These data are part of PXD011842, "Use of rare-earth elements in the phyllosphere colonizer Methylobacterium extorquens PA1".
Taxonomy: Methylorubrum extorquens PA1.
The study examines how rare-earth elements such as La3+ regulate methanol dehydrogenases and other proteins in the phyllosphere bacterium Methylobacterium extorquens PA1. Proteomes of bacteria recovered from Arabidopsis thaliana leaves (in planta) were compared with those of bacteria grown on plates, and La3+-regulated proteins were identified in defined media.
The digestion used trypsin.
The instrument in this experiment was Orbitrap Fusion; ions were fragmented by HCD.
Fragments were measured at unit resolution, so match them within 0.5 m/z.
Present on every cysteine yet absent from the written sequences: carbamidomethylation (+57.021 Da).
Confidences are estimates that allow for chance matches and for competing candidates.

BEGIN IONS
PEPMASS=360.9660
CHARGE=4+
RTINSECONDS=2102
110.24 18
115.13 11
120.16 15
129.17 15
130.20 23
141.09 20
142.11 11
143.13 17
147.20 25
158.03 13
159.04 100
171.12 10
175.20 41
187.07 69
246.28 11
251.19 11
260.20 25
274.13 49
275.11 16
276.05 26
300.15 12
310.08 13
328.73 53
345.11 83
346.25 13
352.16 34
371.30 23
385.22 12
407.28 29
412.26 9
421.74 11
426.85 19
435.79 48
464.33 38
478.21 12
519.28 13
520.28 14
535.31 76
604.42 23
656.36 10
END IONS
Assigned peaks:
175.20  y1 +R
274.13  y2 +V
345.11  y3 +A
352.16  b3 +TLH
520.28  b5 +PA
407.28  b8++ +VHG
435.79  b9++ +G
328.73  b10+++ +L
158.03  y1-NH3
426.85  b9-H2O++
187.07  a2
Hits: {"TLHPAVHGGLLAVR": "99%"}
Elemental formula: C65H109N21O16
Share of listed intensity explained: 42%
Protein match: Bifunctional purine biosynthesis protein PurH (purH, A0AAX3W8S3)
Protein positions: 71-84
Protein's organism: Methylorubrum extorquens
Observed mass: 1439.835 Da